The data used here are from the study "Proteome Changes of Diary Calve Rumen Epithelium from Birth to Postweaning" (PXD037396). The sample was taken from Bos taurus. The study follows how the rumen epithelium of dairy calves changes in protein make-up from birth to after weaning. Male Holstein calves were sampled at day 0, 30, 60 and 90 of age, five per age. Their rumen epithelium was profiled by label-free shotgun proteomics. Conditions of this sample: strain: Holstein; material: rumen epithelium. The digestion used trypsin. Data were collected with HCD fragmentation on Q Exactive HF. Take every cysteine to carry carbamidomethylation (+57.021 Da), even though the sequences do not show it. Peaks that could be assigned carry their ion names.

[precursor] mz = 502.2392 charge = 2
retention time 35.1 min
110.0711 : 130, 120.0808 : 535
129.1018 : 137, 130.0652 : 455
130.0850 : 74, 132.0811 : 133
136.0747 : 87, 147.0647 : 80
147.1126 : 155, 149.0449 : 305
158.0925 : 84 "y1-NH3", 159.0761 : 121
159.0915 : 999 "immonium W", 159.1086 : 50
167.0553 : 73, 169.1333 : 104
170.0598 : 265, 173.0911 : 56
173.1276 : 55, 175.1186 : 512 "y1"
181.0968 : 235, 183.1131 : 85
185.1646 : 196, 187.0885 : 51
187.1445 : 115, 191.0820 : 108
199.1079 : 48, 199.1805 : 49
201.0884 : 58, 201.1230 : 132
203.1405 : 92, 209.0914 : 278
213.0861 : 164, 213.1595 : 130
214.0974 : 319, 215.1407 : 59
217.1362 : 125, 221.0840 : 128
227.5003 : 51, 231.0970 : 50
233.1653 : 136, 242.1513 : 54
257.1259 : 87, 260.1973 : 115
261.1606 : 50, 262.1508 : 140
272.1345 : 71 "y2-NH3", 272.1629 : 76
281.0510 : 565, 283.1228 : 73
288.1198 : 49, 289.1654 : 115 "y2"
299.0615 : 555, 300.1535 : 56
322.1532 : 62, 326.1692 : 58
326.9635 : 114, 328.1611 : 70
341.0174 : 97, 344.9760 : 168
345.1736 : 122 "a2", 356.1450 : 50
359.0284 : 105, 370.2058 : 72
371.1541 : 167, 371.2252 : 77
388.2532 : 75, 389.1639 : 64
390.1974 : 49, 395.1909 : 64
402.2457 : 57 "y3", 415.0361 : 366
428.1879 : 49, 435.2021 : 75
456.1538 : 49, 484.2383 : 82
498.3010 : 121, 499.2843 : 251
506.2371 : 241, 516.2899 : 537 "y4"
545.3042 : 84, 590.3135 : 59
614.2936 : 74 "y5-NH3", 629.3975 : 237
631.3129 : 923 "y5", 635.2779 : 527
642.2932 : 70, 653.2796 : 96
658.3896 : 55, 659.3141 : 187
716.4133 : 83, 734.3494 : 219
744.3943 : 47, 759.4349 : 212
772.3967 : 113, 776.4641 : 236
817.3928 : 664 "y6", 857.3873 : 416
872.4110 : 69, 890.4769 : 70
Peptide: WWDNLNR, 0.99
Modified residues: none
Chemical formula: C46H62N14O12
Precursor mass error: -3.3 ppm
Share of listed intensity explained: 25%
Bonds covered: 6 of 6
Organism: Bos taurus
Stretches of unproven order: none
Likely also present: VKEGMNIVEAMER, charge 3, m/z 502.59; its peaks: 435.2021 (y3) | 506.2371 (y4) | 635.2779 (y5) | 659.3141 (b6) | 734.3494 (y6) | 772.3967 (b7)